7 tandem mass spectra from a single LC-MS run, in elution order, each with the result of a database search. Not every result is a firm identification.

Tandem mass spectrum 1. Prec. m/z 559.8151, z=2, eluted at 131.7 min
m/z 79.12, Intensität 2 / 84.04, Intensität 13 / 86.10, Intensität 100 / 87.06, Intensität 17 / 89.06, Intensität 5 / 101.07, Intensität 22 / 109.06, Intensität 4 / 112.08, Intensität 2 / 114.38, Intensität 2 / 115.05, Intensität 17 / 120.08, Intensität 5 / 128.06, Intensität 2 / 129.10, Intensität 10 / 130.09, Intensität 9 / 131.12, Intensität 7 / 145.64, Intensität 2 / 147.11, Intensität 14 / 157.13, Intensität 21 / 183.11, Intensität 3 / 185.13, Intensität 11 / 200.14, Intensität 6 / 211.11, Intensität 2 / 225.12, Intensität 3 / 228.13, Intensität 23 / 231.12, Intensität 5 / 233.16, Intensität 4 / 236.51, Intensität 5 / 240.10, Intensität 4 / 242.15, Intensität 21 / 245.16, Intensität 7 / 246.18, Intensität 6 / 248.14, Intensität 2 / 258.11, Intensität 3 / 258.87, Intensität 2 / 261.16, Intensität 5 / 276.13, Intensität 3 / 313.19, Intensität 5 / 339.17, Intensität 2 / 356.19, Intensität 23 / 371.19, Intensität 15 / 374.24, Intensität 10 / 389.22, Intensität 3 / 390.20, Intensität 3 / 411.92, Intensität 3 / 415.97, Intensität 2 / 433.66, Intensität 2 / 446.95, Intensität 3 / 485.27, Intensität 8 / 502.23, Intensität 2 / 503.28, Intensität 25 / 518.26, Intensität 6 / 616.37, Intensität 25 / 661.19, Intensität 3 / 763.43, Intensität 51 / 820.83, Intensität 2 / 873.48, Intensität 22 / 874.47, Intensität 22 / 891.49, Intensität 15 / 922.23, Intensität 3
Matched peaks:
E-H2O immonium	84.04
L/I immonium	86.10
a1	87.06
Q immonium	101.07
b1	115.05
F immonium	120.08
y1-H2O	129.10
y1-NH3	130.09
y1	147.11
a2	200.14
b2	228.13
FL-CO internal	233.16
EQ-H2O internal	240.10
LQ internal	242.15
y2	246.18
QF-CO internal	248.14
EQ internal	258.11
FL internal	261.16
QF internal	276.13
b3-NH3	339.17
b3	356.19
LEQ internal	371.19
y3	374.24
LQF internal	389.22
FLE internal	390.20
y4-H2O	485.27
y4	503.28
QFLE internal	518.26
y5	616.37
y6	763.43
y7-H2O	873.48
y7-NH3	874.47
y7	891.49
Peptide matches:
* [+43.0058]-ALQFLEQVK - leaning, 80%
Precursor neutral mass: 1117.616 Da

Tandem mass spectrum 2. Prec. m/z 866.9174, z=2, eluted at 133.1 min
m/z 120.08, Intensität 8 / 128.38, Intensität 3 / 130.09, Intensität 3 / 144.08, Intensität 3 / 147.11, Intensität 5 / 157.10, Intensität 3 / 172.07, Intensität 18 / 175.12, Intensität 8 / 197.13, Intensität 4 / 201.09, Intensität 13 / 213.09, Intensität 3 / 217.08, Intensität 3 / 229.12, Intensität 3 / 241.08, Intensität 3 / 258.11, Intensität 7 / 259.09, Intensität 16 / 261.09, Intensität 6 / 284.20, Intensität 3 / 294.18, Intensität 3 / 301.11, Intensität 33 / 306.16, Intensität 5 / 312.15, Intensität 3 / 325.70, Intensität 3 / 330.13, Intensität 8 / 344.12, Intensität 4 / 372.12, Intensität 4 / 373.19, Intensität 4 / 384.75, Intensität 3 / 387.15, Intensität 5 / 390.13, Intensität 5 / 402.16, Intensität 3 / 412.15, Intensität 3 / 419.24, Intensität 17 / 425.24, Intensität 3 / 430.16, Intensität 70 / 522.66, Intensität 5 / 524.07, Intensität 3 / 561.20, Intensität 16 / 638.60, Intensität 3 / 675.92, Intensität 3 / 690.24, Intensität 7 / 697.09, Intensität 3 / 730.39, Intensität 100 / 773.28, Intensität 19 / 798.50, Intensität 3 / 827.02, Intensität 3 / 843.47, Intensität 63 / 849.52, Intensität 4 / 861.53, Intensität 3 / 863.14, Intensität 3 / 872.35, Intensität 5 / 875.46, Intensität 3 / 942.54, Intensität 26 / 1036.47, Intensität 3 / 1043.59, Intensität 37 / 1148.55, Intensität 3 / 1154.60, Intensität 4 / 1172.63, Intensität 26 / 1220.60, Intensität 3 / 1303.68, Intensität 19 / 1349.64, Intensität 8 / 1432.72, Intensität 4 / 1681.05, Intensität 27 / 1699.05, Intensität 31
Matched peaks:
a2	144.08
b2	172.07
y1	175.12
PV internal	197.13
AE internal	201.09
DI internal	229.12
EE-H2O internal	241.08
EE internal	259.09
EM internal	261.09
b3	301.11
y2	306.16
PVD internal	312.15
AEE internal	330.13
EEM-H2O internal	372.12
EEM internal	390.13
a4	402.16
b4-H2O	412.15
y3	419.24
IPVD internal	425.24
b4	430.16
b5	561.20
b6	690.24
y6	730.39
b7-H2O	773.28
y7	843.47
b8-H2O	872.35
y8	942.54
y9	1043.59
y10	1172.63
y11	1303.68
y12	1432.72
Peptide matches:
* [+43.0058]-GAEEMETVIPVDIMR - fairly confident, 90%
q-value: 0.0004
Precursor neutral mass: 1731.820 Da
Stretches of unproven order: G1-A2, P10-D12

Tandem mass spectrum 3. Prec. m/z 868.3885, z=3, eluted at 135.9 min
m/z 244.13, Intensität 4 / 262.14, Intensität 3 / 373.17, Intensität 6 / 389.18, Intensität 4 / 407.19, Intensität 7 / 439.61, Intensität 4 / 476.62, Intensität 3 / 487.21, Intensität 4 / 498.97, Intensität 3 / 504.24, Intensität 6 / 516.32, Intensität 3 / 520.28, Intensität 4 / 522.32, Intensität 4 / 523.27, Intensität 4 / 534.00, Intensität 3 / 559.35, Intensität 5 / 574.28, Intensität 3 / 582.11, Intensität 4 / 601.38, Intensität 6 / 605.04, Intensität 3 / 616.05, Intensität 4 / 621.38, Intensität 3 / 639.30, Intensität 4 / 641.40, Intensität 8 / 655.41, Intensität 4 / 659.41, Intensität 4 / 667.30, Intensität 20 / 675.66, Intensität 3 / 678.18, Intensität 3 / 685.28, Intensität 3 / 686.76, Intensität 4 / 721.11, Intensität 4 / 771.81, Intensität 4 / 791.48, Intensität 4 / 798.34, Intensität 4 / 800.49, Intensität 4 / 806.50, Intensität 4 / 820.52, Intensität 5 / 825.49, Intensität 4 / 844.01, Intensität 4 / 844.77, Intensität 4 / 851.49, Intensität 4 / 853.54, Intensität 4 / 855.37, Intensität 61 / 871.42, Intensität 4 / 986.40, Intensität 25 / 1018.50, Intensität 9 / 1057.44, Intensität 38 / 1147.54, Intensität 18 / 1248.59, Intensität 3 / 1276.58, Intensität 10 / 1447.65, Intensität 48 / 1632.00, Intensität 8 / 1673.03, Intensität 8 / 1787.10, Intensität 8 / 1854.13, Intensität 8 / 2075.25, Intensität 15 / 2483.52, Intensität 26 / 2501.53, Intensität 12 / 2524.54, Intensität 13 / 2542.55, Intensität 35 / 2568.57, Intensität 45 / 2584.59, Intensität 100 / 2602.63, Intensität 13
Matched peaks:
b2	244.13
y2	262.14
y3-NH3	373.17
b3-H2O	389.18
b3	407.19
y4-NH3	487.21
y4	504.24
b4	520.28
b9++	574.28
y5	667.30
y6	798.34
y7	855.37
b7	871.42
y8	986.40
b8	1018.50
y9	1057.44
b9	1147.54
a10	1248.59
b10	1276.58
b13	1447.65
Peptide matches:
* [+43.0058]-VTYLVHDFEEGGGVAMGMYNQDK - fairly confident, 85%
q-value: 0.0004
Precursor neutral mass: 2602.144 Da
Stretches of unproven order: V1-T2, V5-D7, N20-Q21, D22-K23

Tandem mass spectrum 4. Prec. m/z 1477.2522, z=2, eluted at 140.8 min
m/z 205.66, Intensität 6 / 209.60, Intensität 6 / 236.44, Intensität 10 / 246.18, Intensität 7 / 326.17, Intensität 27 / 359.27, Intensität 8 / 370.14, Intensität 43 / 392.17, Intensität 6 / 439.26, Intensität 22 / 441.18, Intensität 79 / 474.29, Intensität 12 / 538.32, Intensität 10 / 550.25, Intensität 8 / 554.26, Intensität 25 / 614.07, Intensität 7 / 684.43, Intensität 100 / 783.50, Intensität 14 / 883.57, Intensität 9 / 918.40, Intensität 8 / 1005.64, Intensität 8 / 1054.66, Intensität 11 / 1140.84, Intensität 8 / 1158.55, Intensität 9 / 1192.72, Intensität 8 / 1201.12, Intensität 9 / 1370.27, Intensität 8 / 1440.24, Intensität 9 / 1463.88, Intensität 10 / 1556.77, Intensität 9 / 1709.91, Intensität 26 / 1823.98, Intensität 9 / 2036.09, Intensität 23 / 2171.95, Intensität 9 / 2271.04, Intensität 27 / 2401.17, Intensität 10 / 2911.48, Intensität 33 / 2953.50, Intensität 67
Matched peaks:
y2	246.18
PLD internal	326.17
y3	359.27
b2	370.14
PLDL internal	439.26
b3	441.18
y4	474.29
PLDLV internal	538.32
b4	554.26
y6	684.43
y7	783.50
y10	1054.66
y16	1709.91
y20	2036.09
parent	2953.50
Peptide matches:
* [+43.0058]-YYALC[+57.0215]GFGGVLSC[+57.0215]GLTHTAVVPLDLVK - tentative, 40%
Precursor neutral mass: 2952.490 Da

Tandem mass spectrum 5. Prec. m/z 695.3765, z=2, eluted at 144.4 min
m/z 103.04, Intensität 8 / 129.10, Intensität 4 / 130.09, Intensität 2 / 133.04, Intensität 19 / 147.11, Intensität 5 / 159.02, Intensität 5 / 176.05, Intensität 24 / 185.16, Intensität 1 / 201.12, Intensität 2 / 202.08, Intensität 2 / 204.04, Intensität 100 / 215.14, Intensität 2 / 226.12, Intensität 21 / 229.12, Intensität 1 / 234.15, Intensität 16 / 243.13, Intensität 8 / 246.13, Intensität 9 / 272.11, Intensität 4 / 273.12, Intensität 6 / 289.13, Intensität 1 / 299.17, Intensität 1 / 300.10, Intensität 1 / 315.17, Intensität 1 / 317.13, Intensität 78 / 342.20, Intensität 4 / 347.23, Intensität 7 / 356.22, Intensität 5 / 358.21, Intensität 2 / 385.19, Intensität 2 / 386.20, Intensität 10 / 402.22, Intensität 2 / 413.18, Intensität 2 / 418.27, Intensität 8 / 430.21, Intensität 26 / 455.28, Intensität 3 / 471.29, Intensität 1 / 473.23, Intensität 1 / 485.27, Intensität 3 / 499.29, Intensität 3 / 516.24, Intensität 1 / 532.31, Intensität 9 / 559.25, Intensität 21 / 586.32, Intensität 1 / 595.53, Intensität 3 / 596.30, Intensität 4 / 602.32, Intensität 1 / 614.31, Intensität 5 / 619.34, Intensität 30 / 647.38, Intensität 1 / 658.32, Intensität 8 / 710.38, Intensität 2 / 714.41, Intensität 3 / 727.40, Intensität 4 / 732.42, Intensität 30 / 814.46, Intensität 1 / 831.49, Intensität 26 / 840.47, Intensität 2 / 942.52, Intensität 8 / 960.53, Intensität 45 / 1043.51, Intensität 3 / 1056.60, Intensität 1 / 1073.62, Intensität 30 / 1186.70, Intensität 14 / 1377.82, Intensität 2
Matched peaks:
y1-H2O	129.10
y1-NH3	130.09
C(cam) immonium	133.04
y1	147.11
a1	176.05
LS internal	201.12
SN internal	202.08
b1	204.04
IE-CO internal	215.14
EV internal	229.12
y2	234.15
IE internal	243.13
SNA internal	273.12
a2	289.13
NAL internal	299.17
LSN internal	315.17
b2	317.13
IEV internal	342.20
y3	347.23
IIE internal	356.22
LSNA internal	386.20
a3	402.22
y4	418.27
b3	430.21
IIEV internal	455.28
y5	532.31
b4	559.25
y6-NH3	602.32
y6	619.34
b5	658.32
y7-H2O	714.41
y7	732.42
y8-NH3	814.46
y8	831.49
y9-H2O	942.52
y9	960.53
y10-NH3	1056.60
y10	1073.62
y11	1186.70
Peptide matches:
* [+43.0058]-C[+57.0215]IIEVLSNALSK - fairly confident, 90%
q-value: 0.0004
Precursor neutral mass: 1388.738 Da
Stretches of unproven order: none

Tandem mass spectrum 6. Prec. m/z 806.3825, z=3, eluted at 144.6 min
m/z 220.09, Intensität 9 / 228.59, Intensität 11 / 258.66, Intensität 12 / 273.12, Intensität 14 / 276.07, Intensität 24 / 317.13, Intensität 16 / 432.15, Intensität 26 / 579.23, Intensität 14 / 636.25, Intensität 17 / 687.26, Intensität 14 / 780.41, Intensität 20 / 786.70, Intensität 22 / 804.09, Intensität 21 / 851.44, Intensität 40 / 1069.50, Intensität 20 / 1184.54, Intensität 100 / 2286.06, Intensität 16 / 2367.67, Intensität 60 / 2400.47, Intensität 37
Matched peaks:
SGQ internal	273.12
C[+57.0215]D internal	276.07
b2	317.13
b3	432.15
b4	579.23
b5	636.25
y7	780.41
y8	851.44
y10	1069.50
y11	1184.54
Peptide matches:
* [+43.0058]-LC[+57.0215]DFGVSGQLIDSMANSFVGTR - tentative, 40%
Precursor neutral mass: 2416.126 Da

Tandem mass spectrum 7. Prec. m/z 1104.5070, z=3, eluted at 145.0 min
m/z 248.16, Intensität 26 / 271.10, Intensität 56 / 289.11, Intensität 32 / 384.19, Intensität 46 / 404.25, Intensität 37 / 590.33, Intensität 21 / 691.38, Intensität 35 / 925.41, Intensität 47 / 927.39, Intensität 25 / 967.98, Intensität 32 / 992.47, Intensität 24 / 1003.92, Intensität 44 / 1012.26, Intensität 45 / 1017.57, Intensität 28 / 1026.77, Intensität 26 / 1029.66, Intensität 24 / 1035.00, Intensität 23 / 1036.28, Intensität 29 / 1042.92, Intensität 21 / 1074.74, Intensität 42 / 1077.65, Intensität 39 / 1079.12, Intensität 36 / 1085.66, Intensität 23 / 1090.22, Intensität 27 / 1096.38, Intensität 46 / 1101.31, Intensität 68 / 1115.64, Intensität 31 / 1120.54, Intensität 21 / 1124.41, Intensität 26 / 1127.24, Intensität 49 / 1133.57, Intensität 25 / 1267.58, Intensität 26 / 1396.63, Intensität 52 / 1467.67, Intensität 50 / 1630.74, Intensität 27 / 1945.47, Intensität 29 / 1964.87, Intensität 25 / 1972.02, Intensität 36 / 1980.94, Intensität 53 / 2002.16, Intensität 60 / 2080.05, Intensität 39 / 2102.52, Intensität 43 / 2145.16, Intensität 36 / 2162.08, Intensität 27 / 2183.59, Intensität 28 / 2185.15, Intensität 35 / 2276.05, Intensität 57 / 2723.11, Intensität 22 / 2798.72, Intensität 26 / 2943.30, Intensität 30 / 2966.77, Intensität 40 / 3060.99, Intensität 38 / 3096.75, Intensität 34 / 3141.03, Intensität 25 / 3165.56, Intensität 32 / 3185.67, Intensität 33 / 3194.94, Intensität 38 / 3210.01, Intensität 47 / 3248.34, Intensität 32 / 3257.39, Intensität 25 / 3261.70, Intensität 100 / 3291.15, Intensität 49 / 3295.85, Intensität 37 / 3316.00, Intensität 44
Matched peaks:
y2	248.16
b3-H2O	271.10
b3	289.11
b4-H2O	384.19
y4	404.25
y5	590.33
y6	691.38
b8	925.41
y10-H2O	1120.54
b10-H2O	1133.57
y11	1267.58
y12	1396.63
y13	1467.67
y14	1630.74
Peptide matches:
* [+43.0058]-SGTIFDNFLITNDEAYAEEFGNETWGVTK - doubtful, 35%
Precursor neutral mass: 3310.499 Da

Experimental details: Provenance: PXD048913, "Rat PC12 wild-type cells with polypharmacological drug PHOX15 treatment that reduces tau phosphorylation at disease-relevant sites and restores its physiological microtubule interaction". Species of origin: Rattus norvegicus. NGF-differentiated PC12 cells were lysed in 8 M urea, reduced, alkylated and digested with trypsin/Lys-C; phosphopeptides were enriched with TiO2. Nano-LC on a PepMap C18 column, 180 min gradient, Q Exactive, label-free quantification. Enzyme: trypsin. MS instrument: Q Exactive.